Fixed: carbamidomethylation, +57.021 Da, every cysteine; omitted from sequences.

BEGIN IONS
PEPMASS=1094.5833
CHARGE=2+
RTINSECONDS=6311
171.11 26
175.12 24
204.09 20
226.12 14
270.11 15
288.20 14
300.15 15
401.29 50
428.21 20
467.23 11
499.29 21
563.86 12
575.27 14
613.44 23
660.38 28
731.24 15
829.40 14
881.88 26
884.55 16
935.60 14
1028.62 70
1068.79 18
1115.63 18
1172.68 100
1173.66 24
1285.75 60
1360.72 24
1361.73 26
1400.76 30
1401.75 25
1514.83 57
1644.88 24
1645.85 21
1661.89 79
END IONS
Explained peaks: 175.12 is y1 +R | 288.20 is y2 +L | 401.29 is y3 +I | 613.44 is y5 +LV | 884.55 is y8 +GVD | 1028.62 is y10 +GS | 1115.63 is y11 +S | 1172.68 is y12 +G | 1285.75 is y13 +L | 1400.76 is y14 +D | 1514.83 is y15 +N | 1661.89 is y16 +F | 171.11 is b2 +AV | 300.15 is b3 +E | 428.21 is b5 +AG | 1644.88 is y16-NH3
Putative IDs:
* AVEAGVFNDLGSGSGVDLVILR (fair)
* AVEAGVFNDLGSGSGVDLVIIR (speculative)
The I/L forms fit the peaks equally well.
Neutral mass: 2187.152 Da

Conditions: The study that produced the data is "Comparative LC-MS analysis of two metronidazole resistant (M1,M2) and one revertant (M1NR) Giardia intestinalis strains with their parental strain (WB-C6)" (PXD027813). The sample was obtained from Giardia lamblia ATCC 50803. The peptides result from digestion with trypsin. Peptides were fragmented with HCD and the spectra were recorded on Q Exactive Plus.